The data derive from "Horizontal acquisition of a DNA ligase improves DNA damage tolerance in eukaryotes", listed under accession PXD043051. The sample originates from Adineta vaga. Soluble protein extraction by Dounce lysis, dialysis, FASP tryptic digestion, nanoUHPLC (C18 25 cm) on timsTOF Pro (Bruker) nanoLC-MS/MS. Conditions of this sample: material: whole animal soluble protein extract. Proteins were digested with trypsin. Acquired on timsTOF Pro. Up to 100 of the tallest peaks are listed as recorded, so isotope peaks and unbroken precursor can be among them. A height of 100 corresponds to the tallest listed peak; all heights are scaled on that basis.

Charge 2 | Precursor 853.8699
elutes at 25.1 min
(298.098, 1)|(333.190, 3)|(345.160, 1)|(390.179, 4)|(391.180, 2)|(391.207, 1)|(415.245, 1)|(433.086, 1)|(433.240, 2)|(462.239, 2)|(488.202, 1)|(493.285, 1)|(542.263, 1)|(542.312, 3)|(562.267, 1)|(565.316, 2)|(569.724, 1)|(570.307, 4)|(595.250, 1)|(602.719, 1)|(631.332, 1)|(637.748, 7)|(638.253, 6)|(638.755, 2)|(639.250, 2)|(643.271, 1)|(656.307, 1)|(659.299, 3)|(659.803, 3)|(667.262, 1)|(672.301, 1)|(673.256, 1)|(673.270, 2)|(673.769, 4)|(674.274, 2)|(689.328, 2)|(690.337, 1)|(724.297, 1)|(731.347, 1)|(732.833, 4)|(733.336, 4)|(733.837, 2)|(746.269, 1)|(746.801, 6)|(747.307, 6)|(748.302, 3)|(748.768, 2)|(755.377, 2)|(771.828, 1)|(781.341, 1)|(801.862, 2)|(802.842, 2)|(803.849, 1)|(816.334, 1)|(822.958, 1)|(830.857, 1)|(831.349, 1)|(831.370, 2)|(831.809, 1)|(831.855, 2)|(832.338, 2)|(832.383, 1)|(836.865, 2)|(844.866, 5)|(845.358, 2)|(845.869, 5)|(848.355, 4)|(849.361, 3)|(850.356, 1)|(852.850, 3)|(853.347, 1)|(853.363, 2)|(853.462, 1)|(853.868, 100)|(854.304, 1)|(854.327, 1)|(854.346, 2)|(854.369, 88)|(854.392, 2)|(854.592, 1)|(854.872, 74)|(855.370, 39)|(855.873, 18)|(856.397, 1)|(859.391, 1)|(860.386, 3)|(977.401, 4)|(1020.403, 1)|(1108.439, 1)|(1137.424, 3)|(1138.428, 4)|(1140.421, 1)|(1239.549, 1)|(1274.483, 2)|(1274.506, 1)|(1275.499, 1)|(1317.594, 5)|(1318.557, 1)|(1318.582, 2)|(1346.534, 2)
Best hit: TLFAHC(+57.02)EC(+57.02)PEEGTR [near certain, 99%]
Mods: carbamidomethylation on C6 and carbamidomethylation on C8
Molecular formula: C70H107N21O25S2
Explained intensity: 33%
Neutral mass: 1705.725 Da
Residues whose order the peaks leave open: T1-L2, C8-E10, G12-R14
Annotation:
333.190: y3
462.239: y4
848.355: y7
977.401: y8
1137.424: y9
1274.483: y10
637.748: y10++
673.270: y11++
746.801: y12++
433.240: b4
570.307: b5
859.391: b7
542.312: a5
844.866: prec-H2O++
853.868: prec++
638.253: y10++ isotope
638.755: y10++ 2nd isotope
747.307: y12++ isotope
849.361: y7 isotope
1138.428: y9 isotope